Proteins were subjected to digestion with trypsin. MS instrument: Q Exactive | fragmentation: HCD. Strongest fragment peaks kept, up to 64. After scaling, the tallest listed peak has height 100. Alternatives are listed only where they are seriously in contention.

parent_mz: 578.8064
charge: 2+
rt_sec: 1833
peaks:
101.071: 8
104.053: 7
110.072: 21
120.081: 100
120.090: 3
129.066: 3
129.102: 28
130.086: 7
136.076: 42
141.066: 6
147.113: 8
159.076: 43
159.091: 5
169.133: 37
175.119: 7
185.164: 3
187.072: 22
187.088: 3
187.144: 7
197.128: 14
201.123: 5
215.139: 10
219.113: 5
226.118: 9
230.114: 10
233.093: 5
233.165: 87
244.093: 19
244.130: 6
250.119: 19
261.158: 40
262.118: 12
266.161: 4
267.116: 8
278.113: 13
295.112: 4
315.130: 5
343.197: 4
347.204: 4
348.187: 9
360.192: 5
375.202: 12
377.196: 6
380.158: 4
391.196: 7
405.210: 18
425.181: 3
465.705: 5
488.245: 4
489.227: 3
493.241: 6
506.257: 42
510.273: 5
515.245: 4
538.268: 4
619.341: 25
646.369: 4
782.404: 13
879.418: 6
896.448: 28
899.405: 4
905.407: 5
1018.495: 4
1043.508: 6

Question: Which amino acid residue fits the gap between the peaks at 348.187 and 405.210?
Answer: That is a gap of 57.023, so it matches glycine (G) (residue mass 57.021).

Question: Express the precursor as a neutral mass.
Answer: Multiplying (m/z − 1.00728) by 2 gives a neutral mass of 1155.598 Da.

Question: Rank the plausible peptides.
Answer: LFNYITGSNK [probable]

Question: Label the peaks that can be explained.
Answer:
120.081  imm F
233.165  a2
159.076  int TG
136.076  imm Y
506.257  y5
261.158  b2
896.448  b8
129.102  y1-18
619.341  y6
250.119  int NY-28
405.210  y4
197.128  int IT-18
782.404  y7
278.113  int NY
262.118  int FN
375.202  b3
215.139  int IT
348.187  y3
147.113  y1
130.086  y1-17
187.144  int IT-28
391.196  int NYI
141.066  int TG-18
1043.508  y9
879.418  b8-17
244.130  y2-17
510.273  a4
488.245  y5-18
347.204  a3
538.268  b4
425.181  int FNY
489.227  y5-17